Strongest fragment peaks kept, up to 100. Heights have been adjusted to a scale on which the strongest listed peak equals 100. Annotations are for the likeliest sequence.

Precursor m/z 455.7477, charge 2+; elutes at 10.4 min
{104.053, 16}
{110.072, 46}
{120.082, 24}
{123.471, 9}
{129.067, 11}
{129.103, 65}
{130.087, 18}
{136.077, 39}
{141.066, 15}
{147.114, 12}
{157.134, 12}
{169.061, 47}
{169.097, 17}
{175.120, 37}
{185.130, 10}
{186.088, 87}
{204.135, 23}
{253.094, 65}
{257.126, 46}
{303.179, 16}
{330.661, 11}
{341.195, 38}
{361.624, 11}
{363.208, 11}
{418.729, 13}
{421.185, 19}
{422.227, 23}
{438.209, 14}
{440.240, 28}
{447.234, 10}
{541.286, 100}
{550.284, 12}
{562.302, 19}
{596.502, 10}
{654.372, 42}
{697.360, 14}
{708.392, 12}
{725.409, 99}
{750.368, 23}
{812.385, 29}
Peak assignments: 175.120: y1, 303.179: y2, 440.240: y3, 541.286: y4, 654.372: y5, 725.409: y6, 363.208: y6^2+, 186.088: b2, 257.126: b3, 422.227: y3-H2O, 418.729: y7-NH3^2+, 169.061: b2-NH3, 447.234: precursor-NH3^2+, 157.134: int(AI-CO), 185.130: int(AI), 110.072: immonium H
Possible identities: {"GQAITHQR": 0.99}
Mods: none; Formula: C37H63N15O12; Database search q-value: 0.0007; Protein's organism: Saccharomyces cerevisiae; Residues whose order the peaks leave open: G1-Q2

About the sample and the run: The origin of the sample is Saccharomyces cerevisiae. Experimental condition: material: mitochondria; genotype: wild type; method: Orbitrap Exploris 480, DDA positive mode. Proteins were digested with trypsin. The method of fragmentation was HCD.